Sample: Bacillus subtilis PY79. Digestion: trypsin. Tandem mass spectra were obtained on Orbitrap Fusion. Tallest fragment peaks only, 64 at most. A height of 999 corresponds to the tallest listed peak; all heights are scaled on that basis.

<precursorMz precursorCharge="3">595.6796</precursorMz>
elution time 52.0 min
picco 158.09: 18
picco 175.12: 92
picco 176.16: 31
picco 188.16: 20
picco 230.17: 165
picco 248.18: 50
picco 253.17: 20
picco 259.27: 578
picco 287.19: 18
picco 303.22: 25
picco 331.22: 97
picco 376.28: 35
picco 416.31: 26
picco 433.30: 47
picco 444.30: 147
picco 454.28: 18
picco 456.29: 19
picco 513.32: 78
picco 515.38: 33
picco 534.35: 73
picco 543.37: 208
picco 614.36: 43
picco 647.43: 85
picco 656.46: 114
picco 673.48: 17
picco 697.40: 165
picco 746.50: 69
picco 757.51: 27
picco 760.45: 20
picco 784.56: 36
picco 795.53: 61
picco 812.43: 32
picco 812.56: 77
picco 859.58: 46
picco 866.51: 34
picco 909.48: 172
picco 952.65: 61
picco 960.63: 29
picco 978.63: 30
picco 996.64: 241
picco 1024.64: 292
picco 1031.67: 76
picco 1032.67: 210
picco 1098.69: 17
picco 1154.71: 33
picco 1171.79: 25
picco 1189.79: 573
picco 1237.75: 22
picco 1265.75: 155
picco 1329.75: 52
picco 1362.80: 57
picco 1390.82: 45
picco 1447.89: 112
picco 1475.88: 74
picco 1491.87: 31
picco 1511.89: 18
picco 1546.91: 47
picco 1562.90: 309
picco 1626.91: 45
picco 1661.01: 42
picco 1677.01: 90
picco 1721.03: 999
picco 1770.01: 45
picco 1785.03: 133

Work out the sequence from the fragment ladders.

Taking the precursor at m/z 595.6796 with its charge of 3+, we get a neutral mass of 1784.017 Da.

Series: y; read from: C-terminus; start: water plus a proton (19.018):
y1 175.12: +156.10 = R
y 456.29: +281.17 = unidentified residues
y 513.32: +57.03 = G
y 614.36: +101.04 = T
Last y ion to MH+: 1170.66 = unidentified residues

b ions: N-terminus first, starting mass one proton (1.007):
b1 331.22: +330.21 = T with the terminal +229.16
b2 444.30: +113.08 = L/I
b3 543.37: +99.07 = V
b4 656.46: +113.09 = L/I
b5 812.56: +156.10 = R
b7 1024.64: +212.08 = possibly D + P (order not shown)
b 1329.75: +305.11 = unidentified residues

The complement of y 614.36 lies 147.03 from b 1024.64: M(+15.99)

Reading, N- to C-terminus: (tmt)-TLVLR[212.08]M(ox)TG[281.17]R (unresolved stretches are given as masses). L = Leu or Ile.

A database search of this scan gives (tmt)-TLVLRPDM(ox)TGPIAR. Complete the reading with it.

Gap 212.08 -> PD (212.080)
Gap 281.17 -> PIA (281.174)
The whole peptide comes to 1784.018 Da, against 1784.017 measured.

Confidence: 99%
Peaks accounted for: b7 (1024.64), b3 (543.37), y9-CH4SO (909.48), cleaved tag (230.17), y7-CH4SO (697.40), b10-CH4SO (1265.75), b2 (444.30), p (1785.03), b4 (656.46), b1 (331.22), y1 (175.12), y5 (513.32), b5 (812.56), b12-CH4SO (1475.88), b5-NH3 (795.53), b11-CH4SO (1362.80), b10 (1329.75), y13-CH4SO (1390.82), y6 (614.36), a5 (784.56), a3 (515.38), y8-CH4SO (812.43), a2 (416.31), a1 (303.22), y4 (456.29), y1-NH3 (158.09)